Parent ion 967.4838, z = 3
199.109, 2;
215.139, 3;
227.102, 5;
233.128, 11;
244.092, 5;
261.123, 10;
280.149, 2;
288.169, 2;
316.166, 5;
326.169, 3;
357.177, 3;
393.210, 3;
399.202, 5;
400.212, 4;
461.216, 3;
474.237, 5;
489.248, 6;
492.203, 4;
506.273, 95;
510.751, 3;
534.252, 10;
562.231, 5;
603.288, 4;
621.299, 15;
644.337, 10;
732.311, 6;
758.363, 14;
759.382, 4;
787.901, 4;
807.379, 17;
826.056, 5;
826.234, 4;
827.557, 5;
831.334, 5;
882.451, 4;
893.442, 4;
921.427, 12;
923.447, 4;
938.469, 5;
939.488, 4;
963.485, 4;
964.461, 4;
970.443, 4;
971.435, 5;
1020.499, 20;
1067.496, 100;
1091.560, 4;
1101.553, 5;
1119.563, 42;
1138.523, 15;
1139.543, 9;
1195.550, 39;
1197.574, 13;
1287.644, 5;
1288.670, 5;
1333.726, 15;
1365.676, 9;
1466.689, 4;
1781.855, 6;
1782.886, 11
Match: VK(cm)DSNGVYVVPAFTGLGAPYWDPYAR (low, 60%)
Neutral mass: 2899.430 Da
Matched peaks:
  506.273 y4
  621.299 y5
  807.379 y6
  970.443 y7
  1067.496 y8
  534.252 y8++
  1138.523 y9
  1195.550 y10
  1365.676 y12
  1466.689 y13
  1781.855 y16
  758.363 b7
  921.427 b8
  461.216 b8++
  1020.499 b9
  510.751 b9++
  1119.563 b10
  1287.644 b12
  644.337 b12++
  489.248 y4-NH3
  603.288 y5-H2O
  1101.553 b10-H2O
  759.382 b14-H2O++
  787.901 b15-H2O++
  233.128 int. PY-CO
  261.123 int. PY
  316.166 int. PAF
  474.237 int. PAFTG
  562.231 int. PYWD

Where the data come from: Protease for the digest: trypsin. Note that the data were acquired on Q Exactive HF with HCD fragmentation.